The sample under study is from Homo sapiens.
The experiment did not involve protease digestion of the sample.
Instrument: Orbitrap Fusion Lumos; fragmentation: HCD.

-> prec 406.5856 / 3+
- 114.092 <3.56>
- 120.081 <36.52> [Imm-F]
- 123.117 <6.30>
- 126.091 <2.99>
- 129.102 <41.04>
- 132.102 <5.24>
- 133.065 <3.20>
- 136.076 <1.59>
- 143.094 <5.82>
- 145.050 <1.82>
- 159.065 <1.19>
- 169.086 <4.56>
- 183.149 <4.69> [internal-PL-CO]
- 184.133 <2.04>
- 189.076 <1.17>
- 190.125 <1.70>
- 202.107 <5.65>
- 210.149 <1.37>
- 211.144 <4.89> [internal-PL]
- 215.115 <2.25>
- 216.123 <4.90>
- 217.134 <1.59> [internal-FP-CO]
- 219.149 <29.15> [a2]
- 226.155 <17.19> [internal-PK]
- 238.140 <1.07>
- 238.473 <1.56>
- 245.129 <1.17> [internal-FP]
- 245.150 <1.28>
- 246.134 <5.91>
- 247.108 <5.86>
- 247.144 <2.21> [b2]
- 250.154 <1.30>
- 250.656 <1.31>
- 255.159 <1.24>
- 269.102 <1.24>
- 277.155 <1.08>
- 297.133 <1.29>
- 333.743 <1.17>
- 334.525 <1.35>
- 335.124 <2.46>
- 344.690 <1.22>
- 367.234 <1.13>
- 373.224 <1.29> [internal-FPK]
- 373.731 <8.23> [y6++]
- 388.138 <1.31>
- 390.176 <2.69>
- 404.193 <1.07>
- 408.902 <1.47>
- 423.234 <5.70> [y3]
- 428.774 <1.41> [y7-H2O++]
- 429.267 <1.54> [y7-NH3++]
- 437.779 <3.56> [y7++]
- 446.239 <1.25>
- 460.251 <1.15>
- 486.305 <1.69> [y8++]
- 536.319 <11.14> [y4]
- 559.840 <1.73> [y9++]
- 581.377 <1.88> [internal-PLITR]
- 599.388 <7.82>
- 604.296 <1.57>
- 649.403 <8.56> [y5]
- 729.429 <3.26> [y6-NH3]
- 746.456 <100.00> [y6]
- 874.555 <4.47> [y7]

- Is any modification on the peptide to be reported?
  None to report.

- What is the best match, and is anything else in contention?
  VFPKPLITRF, very high

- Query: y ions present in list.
  y3, y4, y5, y6, y7, y8 and y9.